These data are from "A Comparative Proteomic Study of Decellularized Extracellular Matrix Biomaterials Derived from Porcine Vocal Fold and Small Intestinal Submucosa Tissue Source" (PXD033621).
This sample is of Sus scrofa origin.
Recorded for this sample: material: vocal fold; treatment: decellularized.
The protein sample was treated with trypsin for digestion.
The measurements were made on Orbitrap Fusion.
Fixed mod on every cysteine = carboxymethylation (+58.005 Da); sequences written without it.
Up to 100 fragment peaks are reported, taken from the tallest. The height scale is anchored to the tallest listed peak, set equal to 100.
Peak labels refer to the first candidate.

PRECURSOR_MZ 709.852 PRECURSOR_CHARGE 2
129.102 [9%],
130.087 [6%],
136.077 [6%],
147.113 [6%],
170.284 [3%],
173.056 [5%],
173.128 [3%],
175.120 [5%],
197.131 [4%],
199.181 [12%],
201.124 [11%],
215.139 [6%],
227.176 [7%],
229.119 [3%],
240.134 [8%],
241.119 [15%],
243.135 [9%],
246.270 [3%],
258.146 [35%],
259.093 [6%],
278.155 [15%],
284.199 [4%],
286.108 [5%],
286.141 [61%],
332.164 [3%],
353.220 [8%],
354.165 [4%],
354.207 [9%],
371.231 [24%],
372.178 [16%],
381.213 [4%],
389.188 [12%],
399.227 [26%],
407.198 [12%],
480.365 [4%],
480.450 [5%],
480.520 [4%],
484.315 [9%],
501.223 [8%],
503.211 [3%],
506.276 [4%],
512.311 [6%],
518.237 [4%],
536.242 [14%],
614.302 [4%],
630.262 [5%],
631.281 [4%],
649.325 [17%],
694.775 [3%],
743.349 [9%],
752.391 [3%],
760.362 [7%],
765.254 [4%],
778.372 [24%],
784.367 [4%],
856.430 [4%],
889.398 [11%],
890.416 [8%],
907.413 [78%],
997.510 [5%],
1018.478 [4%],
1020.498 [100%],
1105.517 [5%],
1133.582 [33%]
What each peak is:
ion	m/z
y1 +K	147.113
y2 +M	278.155
y3 +E	407.198
y4 +E	536.242
y5 +L	649.325
y6 +E	778.372
y7 +E	907.413
y8 +L	1020.498
y9 +L	1133.582
b2 +N[Deamidated]G	173.056
b3 +L	286.141
b4 +L	399.227
b5 +L	512.311
y1-H2O	129.102
y1-NH3	130.087
y3-H2O	389.188
y6-H2O	760.362
y7-H2O	889.398
b4-H2O	381.213
b7-H2O	752.391
a3	258.146
a4	371.231
a5	484.315
int. LL-CO	199.181
int. LE-CO	215.139
int. LL	227.176
int. LE	243.135
int. EE	259.093
int. GLL	284.199
int. LEE	372.178
int. EELE	501.223
Candidate peptides:
1. N[Deamidated]GLLLEELEEMK (90%)
Theoretical neutral mass: 1417.7010 Da | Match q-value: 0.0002